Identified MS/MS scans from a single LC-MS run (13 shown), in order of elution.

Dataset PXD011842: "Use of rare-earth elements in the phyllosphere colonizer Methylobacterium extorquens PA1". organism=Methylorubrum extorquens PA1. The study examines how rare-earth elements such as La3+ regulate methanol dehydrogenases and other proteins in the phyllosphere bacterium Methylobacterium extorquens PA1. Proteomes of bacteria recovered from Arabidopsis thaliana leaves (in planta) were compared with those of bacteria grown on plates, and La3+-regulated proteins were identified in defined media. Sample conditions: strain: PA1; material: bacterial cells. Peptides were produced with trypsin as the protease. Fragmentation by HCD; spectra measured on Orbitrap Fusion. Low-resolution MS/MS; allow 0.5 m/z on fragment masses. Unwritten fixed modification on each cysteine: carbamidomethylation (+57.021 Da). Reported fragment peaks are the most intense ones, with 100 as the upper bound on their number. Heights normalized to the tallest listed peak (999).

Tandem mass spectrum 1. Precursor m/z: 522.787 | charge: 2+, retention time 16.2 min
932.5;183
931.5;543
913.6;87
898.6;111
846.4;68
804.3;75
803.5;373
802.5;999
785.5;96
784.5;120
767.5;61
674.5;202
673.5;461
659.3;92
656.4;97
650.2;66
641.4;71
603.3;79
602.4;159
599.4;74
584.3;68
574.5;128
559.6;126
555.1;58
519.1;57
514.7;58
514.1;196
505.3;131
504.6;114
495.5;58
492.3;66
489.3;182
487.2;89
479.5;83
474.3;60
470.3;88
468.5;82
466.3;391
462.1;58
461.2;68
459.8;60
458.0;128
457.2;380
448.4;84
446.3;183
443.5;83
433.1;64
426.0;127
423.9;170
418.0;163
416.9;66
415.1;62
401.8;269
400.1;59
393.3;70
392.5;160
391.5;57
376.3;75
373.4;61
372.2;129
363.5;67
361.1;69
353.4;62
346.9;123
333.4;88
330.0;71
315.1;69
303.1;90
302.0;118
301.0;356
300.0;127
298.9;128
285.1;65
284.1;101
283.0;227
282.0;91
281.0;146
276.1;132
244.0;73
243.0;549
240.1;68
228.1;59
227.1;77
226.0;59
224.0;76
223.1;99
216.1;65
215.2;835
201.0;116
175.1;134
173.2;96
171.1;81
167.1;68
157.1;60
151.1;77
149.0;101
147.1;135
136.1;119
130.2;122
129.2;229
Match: IEEALRADK
Reliability: 99%
Bonds covered: 6 of 8
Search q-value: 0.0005
Observed mass: 1043.559 Da
Order taken from the database: R6-D8
Peak labels:
  802.5 y7
  215.2 a2
  243.0 b2
  931.5 y8
  673.5 y6
  466.3 y8++
  803.5 y7 iso1
  401.8 y7++
  674.5 y6 iso1
  514.1 precursor-H2O++
  932.5 y8 iso1
  489.3 y4
  602.4 y5
  147.1 y1
  372.2 b3
  898.6 b8
  656.4 y6-NH3
  603.3 y5 iso1

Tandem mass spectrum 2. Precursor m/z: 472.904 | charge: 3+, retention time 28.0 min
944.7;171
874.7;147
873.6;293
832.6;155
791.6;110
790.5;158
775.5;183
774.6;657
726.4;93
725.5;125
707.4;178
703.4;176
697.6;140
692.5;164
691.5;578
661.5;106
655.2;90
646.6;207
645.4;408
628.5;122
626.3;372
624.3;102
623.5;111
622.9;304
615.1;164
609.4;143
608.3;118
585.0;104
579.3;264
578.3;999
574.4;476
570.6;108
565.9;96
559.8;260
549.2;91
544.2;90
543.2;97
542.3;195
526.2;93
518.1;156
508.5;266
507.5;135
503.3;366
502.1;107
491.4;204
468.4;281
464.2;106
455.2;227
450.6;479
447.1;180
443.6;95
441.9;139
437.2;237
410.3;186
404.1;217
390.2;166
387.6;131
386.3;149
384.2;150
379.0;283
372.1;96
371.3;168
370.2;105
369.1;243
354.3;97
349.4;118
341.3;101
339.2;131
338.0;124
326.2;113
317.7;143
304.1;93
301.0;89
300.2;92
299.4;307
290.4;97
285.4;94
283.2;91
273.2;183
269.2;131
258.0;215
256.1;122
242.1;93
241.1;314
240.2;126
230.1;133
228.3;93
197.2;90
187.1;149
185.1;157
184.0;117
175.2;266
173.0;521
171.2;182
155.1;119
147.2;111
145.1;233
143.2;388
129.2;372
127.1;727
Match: GDGGDAAVEAAVKEK
Reliability: 99%
Bonds covered: 12 of 14
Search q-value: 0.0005
Observed mass: 1415.690 Da
Order taken from the database: G1-D2, K13-E14
Peak labels:
  774.6 y7
  173.0 b2
  574.4 y5
  645.4 y6
  129.2 y1-H2O
  503.3 y4
  622.9 y13++
  873.6 y8
  508.5 y10++
  145.1 a2
  646.6 y6 iso1
  775.5 y7 iso1
  944.7 y9
  384.2 b5-H2O
  874.7 y8 iso1
  507.5 b12++
  230.1 b3
  147.2 y1
  565.9 y11++

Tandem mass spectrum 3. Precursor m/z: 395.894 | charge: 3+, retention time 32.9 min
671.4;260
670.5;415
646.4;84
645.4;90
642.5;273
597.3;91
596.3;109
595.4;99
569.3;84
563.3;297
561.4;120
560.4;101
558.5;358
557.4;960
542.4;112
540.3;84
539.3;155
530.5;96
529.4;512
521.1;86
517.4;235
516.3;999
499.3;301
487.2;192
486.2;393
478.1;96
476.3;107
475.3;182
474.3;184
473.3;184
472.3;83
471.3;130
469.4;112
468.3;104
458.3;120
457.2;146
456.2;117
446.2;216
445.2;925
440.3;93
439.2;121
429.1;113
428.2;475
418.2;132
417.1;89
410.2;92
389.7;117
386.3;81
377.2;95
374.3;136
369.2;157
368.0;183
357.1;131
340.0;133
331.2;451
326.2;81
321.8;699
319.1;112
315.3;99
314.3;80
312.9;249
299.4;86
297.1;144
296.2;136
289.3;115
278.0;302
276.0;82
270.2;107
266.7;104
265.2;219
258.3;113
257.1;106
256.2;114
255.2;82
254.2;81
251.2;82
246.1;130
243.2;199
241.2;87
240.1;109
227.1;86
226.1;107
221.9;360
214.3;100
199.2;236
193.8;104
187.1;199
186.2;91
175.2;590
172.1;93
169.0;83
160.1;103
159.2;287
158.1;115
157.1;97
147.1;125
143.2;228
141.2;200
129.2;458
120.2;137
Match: TLRDAIANGVR
Reliability: 98%
Bonds covered: 5 of 10
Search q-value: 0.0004
Observed mass: 1184.660 Da
Order taken from the database: T1-A5, G9-V10
Peak labels:
  516.3 y5
  557.4 b5
  445.2 y4
  175.2 y1
  428.2 b8++
  331.2 y3
  670.5 b6
  486.2 b4 or y9++
  558.5 b5 iso1
  517.4 y5 iso1
  446.2 y4 iso1
  187.1 a2
  315.3 y6++

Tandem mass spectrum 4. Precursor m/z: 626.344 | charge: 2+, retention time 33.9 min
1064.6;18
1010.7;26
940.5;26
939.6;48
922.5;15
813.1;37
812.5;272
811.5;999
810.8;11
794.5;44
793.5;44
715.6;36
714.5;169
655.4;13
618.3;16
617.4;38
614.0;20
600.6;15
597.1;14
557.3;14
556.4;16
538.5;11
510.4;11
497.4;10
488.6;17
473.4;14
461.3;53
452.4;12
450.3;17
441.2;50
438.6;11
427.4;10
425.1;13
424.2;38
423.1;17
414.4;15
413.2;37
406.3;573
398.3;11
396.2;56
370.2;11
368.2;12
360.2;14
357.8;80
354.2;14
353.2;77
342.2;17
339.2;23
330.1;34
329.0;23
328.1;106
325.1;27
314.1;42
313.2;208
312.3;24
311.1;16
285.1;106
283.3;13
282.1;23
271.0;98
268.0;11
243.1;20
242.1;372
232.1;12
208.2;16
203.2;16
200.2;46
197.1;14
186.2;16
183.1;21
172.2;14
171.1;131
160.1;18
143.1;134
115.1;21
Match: GIAAQPPGSIQGR
Reliability: 99%
Bonds covered: 5 of 12
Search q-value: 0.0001
Observed mass: 1250.673 Da
Order taken from the database: G1-I2, P7-R13
Peak labels:
  811.5 y8
  406.3 y8++
  242.1 b3
  812.5 y8 iso1
  313.2 b4
  714.5 y7
  143.1 a2
  171.1 b2
  285.1 a4
  357.8 y7++
  461.3 y9-H2O++
  441.2 b5
  939.6 y9
  793.5 y8-H2O
  424.2 b5-NH3
  413.2 a5
  715.6 y7 iso1
  940.5 y9 iso1
  425.1 b5-NH3 iso1

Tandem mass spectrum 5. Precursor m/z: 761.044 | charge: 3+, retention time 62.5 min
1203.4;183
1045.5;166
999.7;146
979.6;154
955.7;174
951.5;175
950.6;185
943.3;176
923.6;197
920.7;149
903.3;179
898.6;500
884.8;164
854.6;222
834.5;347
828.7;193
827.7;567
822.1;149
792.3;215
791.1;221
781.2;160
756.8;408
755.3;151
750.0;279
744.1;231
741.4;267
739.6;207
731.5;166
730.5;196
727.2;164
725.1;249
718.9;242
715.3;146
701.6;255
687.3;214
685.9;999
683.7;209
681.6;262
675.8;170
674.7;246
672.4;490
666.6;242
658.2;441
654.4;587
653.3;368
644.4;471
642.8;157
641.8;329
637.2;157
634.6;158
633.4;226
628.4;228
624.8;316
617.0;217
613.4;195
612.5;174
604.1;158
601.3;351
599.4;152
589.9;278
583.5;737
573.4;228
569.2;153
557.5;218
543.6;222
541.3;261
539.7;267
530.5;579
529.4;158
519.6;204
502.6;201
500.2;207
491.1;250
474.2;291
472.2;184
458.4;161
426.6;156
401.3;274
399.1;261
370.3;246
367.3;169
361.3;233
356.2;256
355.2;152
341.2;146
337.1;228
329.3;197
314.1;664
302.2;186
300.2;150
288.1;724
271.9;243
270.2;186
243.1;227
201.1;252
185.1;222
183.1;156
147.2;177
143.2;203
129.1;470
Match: VSCM(+15.99)LDSNGSNTTAAAGVALVVK
Reliability: 90%
Bonds covered: 8 of 22
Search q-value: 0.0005
Observed mass: 2280.110 Da
Order taken from the database: V1-N8, G9-T12, G17-V18, L20-V22
Peak labels:
  685.9 y7
  827.7 y9 or b17++
  898.6 y10
  129.1 y1-H2O
  756.8 y8
  641.8 b12++
  923.6 b8
  329.3 b3-H2O
  147.2 y1
  458.4 y4
  529.4 y5
  999.7 y11

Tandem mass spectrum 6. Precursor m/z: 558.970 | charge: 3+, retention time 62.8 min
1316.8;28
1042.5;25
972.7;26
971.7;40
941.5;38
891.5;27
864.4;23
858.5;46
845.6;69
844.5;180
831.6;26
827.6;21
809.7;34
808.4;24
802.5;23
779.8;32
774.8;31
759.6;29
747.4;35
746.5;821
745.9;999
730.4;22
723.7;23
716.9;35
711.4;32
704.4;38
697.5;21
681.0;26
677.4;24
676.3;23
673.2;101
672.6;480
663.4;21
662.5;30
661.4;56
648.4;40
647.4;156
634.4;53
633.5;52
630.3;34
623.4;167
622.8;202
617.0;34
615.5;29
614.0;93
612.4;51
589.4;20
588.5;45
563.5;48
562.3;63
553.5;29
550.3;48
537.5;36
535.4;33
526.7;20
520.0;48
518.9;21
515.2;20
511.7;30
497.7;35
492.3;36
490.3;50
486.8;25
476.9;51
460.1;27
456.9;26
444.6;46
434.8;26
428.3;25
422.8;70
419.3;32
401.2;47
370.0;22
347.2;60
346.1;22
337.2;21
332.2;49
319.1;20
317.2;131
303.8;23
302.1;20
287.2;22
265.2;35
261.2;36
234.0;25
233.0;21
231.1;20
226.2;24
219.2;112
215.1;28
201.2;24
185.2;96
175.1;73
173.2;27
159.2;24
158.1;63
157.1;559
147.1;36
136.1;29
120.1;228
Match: AIFVERDPGGPFTLR
Reliability: 99%
Bonds covered: 7 of 14
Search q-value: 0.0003
Observed mass: 1673.888 Da
Order taken from the database: E5-D7, P8-G10, P11-L14
Peak labels:
  745.9 y13++
  157.1 a2 or y1-H2O
  672.6 y12++
  120.1 F immonium
  622.8 y11++
  844.5 y8
  317.2 y5++
  185.2 b2
  614.0 y11-H2O++
  175.1 y1
  422.8 y8++
  845.6 y8 iso1
  633.5 y5
  332.2 b3
  831.6 b7
  1042.5 b10
  802.5 y14++

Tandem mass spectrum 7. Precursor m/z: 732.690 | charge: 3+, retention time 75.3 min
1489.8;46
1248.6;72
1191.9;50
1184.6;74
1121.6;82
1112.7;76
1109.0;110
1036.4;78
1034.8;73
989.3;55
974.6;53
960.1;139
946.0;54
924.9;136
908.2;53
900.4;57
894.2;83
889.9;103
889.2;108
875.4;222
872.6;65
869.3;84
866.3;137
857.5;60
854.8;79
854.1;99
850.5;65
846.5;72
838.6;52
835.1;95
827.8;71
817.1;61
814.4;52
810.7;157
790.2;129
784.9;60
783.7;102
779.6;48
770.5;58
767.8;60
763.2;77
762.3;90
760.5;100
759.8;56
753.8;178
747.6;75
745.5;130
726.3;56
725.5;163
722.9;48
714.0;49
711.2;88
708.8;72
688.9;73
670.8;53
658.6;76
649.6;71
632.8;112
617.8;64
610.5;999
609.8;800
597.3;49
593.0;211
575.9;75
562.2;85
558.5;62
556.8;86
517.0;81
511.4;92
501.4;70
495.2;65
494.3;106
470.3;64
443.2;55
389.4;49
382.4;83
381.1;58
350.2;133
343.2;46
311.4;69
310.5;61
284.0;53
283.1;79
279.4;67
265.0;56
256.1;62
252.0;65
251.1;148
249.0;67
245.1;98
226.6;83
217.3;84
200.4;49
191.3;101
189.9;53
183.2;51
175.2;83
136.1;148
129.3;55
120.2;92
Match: AFYEQLEMPLTQAYAHAGR
Reliability: 90%
Bonds covered: 8 of 18
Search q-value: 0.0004
Observed mass: 2195.048 Da
Order taken from the database: A1-Y3, E4-Q5, P9-Q12, Y14-G18
Peak labels:
  593.0 y11++
  136.1 Y immonium
  745.5 y7
  494.3 y5-NH3
  191.3 a2
  511.4 y5 or b4
  120.2 F immonium
  762.3 b13++
  175.2 y1
  382.4 b3
  658.6 y12++
  1184.6 y11
  908.2 y16++
  722.9 y13++
  779.6 y14++

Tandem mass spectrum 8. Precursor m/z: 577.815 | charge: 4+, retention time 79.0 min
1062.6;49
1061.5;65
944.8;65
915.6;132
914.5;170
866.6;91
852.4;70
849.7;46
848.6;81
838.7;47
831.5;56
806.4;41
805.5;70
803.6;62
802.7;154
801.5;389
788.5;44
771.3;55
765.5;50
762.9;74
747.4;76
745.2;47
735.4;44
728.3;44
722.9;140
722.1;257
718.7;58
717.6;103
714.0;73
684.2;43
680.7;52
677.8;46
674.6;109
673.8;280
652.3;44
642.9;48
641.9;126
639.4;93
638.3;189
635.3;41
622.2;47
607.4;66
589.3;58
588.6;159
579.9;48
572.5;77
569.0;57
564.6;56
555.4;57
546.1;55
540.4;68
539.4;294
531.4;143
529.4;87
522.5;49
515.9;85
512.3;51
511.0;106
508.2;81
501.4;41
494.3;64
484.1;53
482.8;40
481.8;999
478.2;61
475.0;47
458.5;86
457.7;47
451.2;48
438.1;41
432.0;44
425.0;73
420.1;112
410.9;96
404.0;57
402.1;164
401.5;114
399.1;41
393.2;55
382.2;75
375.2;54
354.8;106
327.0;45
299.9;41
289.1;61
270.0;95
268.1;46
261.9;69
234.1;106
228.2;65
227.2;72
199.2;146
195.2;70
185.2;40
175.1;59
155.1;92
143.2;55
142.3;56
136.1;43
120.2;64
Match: LLGHWGTTPGLNFIYVHLNR
Reliability: 99%
Bonds covered: 12 of 19
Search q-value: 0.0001
Observed mass: 2307.231 Da
Order taken from the database: G3-T8, L11-N12
Peak labels:
  481.8 y12+++
  801.5 y6
  539.4 y4
  673.8 y11++
  722.1 y12++
  638.3 y5
  914.5 y7
  402.1 y3
  802.7 y6 iso1
  199.2 a2
  531.4 y8++
  511.0 b10++
  270.0 y4++
  639.4 y5 iso1
  227.2 b2
  540.4 y4 iso1
  1061.5 y8
  289.1 y2
  175.1 y1
  589.3 b5-H2O
  1062.6 y8 iso1
  136.1 Y immonium

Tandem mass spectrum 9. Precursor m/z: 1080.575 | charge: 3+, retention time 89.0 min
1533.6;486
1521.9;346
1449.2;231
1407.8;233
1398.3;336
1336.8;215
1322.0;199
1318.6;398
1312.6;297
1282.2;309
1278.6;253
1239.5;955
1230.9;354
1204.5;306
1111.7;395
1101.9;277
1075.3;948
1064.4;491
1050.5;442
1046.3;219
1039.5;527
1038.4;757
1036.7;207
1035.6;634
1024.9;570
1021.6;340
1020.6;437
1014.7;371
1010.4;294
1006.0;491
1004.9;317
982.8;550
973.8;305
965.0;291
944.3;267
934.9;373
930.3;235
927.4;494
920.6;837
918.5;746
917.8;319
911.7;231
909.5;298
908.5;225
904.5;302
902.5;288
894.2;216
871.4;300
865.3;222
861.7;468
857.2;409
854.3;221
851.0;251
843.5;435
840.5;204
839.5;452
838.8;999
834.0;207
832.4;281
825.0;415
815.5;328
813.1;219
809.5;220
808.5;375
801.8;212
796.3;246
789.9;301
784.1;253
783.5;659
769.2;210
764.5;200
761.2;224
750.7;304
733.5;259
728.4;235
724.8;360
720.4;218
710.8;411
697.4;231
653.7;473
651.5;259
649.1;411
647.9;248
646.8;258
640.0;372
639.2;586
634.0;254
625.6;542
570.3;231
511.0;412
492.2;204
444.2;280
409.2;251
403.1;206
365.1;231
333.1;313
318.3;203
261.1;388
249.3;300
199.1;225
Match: KAIDAAGHPALLFVDGVSSIGSLPFKADEWK
Reliability: 90%
Bonds covered: 9 of 30
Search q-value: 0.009
Observed mass: 3238.703 Da
Order taken from the database: K1-A6, G7-H8, P9-F13, D15-G16, S18-G21, S22-L23, P24-E29, W30-K31
Peak labels:
  838.8 b17++
  918.5 y17++
  653.7 b13++
  1020.6 y8
  511.0 y8++
  1021.6 y8 iso1
  333.1 y2
  909.5 y17-H2O++
  1010.4 b21++
  832.4 y15++
  444.2 y3-H2O
  570.3 b6
  764.5 b8

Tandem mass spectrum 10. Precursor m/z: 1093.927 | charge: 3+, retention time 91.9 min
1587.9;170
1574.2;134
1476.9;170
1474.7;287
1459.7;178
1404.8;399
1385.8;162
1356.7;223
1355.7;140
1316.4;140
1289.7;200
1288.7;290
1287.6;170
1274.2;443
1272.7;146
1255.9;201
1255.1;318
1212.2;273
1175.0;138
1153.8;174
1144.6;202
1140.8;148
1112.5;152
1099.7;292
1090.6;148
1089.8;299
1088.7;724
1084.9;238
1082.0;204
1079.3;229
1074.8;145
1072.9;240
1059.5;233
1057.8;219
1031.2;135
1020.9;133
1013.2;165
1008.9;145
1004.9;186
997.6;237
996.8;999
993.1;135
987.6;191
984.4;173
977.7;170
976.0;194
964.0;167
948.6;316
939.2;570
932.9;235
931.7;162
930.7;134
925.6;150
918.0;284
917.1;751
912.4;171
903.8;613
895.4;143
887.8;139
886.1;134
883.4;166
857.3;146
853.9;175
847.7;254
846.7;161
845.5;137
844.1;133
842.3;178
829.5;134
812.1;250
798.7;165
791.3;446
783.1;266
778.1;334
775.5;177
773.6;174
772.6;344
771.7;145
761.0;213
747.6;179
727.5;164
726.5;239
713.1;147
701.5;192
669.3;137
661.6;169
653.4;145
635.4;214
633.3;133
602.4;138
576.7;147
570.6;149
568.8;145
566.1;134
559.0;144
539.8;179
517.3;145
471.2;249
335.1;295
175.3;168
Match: IASESKRPGLILADIQLADGSSGLDAVNDLLK
Reliability: 99%
Bonds covered: 11 of 31
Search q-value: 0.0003
Observed mass: 3278.759 Da
Order taken from the database: I1-D14, G20-S21, L24-A26, N28-K32
Peak labels:
  996.8 b19++
  903.8 b17++
  939.2 b18++
  772.6 y7 or b7
  1255.1 y25++ or b25++
  1288.7 y13
  1474.7 y15
  783.1 b15++
  726.5 b14++
  1057.8 y10
  1144.6 y11
  1289.7 y13 iso1
  701.5 y6
  1587.9 y16
  931.7 y27+++ or b28+++
  1385.8 y14-H2O
  1112.5 b22++ or y22-H2O++
  1140.8 b23++
  602.4 y5

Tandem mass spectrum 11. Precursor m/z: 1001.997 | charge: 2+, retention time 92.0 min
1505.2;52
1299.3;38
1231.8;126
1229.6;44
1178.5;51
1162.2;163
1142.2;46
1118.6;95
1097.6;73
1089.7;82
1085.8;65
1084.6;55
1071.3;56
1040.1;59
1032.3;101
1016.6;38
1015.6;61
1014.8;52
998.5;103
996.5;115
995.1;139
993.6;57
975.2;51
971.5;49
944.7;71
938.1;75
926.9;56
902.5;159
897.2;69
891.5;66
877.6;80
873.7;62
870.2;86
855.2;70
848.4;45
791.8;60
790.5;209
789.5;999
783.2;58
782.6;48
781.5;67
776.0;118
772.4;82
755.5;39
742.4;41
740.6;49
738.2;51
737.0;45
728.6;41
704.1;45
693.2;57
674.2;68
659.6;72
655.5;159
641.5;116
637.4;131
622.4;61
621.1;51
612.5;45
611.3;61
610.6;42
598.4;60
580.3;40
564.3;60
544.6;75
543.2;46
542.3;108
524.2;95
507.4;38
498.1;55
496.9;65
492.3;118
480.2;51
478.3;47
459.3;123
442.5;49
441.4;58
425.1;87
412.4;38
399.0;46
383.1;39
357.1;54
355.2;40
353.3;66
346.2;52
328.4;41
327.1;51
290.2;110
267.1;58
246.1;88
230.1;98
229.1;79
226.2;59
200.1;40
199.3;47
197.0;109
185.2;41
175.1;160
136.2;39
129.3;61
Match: IDETTIVSELIPAESDDR
Reliability: 99%
Bonds covered: 9 of 17
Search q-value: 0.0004
Observed mass: 2001.979 Da
Order taken from the database: I1-D2, E3-T4, T5-V7, S8-E9, P12-E14, S15-D16
Peak labels:
  789.5 y7
  790.5 y7 iso1
  175.1 y1
  902.5 y8
  655.5 b6-H2O
  1231.8 y11
  459.3 b4
  492.3 y4
  290.2 y2
  542.3 b5-H2O
  998.5 y9-NH3
  772.4 y7-NH3 or b7
  229.1 b2
  1015.6 y9
  441.4 b4-H2O
  543.2 b5-H2O iso1
  1016.6 y9 iso1

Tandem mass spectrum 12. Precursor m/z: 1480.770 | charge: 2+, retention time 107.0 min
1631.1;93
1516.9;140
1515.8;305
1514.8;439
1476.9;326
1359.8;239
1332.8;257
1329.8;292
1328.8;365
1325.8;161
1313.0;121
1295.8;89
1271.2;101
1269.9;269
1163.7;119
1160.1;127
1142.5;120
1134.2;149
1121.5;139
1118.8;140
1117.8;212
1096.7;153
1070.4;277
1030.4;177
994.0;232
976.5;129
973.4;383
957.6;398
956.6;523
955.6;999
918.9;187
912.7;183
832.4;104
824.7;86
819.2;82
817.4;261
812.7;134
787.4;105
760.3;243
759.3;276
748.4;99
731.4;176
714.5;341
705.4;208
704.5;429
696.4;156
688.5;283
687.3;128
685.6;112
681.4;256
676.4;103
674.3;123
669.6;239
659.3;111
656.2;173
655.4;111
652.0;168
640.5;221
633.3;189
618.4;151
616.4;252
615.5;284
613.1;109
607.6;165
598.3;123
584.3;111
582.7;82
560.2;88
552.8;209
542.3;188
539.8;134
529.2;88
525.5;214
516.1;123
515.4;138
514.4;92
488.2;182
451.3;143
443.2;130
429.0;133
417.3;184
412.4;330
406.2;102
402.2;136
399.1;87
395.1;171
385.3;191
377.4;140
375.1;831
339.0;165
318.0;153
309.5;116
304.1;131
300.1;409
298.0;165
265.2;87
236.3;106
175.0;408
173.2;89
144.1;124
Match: SESFTVAILDVNVAGEPIYPVAEAIAER
Reliability: 90%
Bonds covered: 9 of 27
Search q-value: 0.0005
Observed mass: 2959.525 Da
Order taken from the database: S1-F4, T5-A14, G15-E16, P17-Y19, P20-V21, E23-A24, A26-E27
Peak labels:
  955.6 y9
  375.1 y3
  956.6 y9 iso1
  1514.8 y14
  704.5 b7-H2O
  175.0 y1
  1328.8 y12
  1515.8 y14 iso1
  1329.8 y12 iso1
  688.5 y6
  759.3 y7
  817.4 b8-H2O
  705.4 b7-H2O iso1
  633.3 b6-H2O
  542.3 y5-NH3
  488.2 y4
  451.3 b4
  304.1 b3 or y2

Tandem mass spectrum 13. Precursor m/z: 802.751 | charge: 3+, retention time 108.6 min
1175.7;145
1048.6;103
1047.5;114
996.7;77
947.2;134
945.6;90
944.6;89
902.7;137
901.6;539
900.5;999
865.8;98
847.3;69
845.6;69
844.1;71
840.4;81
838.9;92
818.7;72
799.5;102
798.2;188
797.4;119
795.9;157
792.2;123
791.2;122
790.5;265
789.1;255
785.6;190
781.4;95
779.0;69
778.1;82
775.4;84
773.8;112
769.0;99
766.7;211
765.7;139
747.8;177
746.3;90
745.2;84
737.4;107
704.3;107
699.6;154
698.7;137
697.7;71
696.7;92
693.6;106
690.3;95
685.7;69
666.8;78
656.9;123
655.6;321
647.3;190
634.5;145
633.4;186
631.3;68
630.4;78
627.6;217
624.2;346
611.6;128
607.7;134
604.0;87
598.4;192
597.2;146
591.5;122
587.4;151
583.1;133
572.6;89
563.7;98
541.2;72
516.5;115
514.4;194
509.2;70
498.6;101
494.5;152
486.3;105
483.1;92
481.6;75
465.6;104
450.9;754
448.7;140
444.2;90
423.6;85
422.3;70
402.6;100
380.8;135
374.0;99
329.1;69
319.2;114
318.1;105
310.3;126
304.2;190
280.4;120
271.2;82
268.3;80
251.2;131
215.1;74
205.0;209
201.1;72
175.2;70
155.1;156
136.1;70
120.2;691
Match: FGLPVLAFVDTAGAFPGIEAEER
Reliability: 99%
Bonds covered: 14 of 22
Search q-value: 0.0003
Observed mass: 2405.231 Da
Order taken from the database: F1-G2, L6-F8, D10-T11, G13-A14, P16-G17, E19-E21
Peak labels:
  900.5 y8
  450.9 y8++
  120.2 F immonium
  901.6 y8 iso1
  624.2 y12++
  205.0 b2
  514.4 b5
  304.2 y2
  633.4 y5
  1175.7 y11
  947.2 y18++
  1047.5 y9
  318.1 b3
  486.3 y4-H2O or a5
  781.4 y15++
  746.3 y6
  944.6 b9
  996.7 y19++
  175.2 y1
  845.6 b8